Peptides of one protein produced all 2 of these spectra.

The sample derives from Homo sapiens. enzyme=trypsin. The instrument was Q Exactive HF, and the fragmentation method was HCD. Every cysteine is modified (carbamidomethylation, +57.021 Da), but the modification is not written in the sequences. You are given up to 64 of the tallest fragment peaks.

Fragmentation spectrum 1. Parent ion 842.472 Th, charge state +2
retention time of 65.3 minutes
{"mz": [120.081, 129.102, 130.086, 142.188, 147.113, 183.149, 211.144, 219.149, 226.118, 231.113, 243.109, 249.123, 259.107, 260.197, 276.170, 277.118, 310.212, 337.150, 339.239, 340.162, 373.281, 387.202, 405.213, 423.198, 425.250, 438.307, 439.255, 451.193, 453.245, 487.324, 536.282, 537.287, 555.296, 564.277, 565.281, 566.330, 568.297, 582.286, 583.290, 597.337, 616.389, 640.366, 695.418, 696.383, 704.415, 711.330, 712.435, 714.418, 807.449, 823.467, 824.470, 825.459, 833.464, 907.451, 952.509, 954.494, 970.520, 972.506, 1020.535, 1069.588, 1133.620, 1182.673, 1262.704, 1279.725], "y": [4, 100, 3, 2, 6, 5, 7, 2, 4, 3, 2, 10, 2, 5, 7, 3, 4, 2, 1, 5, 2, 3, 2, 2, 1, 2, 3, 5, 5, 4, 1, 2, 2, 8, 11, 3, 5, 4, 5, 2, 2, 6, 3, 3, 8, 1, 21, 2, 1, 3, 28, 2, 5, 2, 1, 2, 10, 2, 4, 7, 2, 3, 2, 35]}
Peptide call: EFKPLVEEPQNLIK - near certain
Peak identities: y1 +K 147.113, y2 +I 260.197, y3 +L 373.281, y4 +N 487.324, y6 +PQ 712.435, y8 +EE 970.520, y9 +V 1069.588, y10 +L 1182.673, y11 +P 1279.725, y11++ 640.366, y12++ +K 704.415, b2 +EF 277.118, b3 +K 405.213, b6 +PLV 714.418, b8 +EE 972.506, y1-H2O 129.102, y1-NH3 130.086, y7-H2O 823.467, y8-H2O 952.509, y11-NH3 1262.704, b2-H2O 259.107, b3-H2O 387.202, b5-H2O 597.337, b8-H2O 954.494, a2 249.123, prec-H2O++ 833.464, int PLV 310.212, int KPL 339.239, int PQN 340.162, int KPLV 438.307, int PLVE 439.255, int PQNL 453.245, int PQNLI 566.330, int PLVEE 568.297, Imm-F 120.081

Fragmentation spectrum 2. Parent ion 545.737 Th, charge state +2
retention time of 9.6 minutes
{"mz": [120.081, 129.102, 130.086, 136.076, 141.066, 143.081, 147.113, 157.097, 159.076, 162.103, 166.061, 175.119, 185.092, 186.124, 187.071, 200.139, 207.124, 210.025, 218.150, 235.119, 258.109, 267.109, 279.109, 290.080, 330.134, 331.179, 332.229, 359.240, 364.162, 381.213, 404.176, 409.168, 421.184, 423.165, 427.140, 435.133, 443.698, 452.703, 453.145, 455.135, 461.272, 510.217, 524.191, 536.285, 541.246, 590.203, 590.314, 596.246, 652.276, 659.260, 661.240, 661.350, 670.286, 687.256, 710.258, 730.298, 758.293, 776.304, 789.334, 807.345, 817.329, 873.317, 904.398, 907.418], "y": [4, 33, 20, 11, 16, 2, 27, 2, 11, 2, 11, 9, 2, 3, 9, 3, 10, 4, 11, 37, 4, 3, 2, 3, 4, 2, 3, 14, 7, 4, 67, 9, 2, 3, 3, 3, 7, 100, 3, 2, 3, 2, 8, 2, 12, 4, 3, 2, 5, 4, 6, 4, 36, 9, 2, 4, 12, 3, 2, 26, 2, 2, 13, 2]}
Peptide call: ADPHECYAK - near certain
Peak identities: y1 +K 147.113, y2 +A 218.150, y3 +Y 381.213, y4 +C 541.246, y5 +E 670.286, y6 +H 807.345, y6++ 404.176, y7 +P 904.398, y7++ 452.703, y8++ +D 510.217, b2 +AD 187.071, b4 +PH 421.184, b6 +EC 710.258, b7 +Y 873.317, y1-H2O 129.102, y1-NH3 130.086, y2-H2O 200.139, y5-H2O 652.276, y6-H2O 789.334, y7-H2O++ 443.698, a2 159.076, int PH-CO 207.124, int PH 235.119, int HE 267.109, int EC 290.080, int PHE 364.162, int HEC 427.140, int ECY-H2O 435.133, int ECY 453.145, int PHEC 524.191, int HECY 590.203, int PHECY 687.256, int PHECYA 758.293, Imm-Y 136.076

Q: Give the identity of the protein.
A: Albumin (ALB, P02768).

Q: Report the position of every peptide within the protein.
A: ADPHECYAK (388-396), EFKPLVEEPQNLIK (400-413).

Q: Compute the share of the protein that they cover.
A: Covered residues: 23/609 (4%).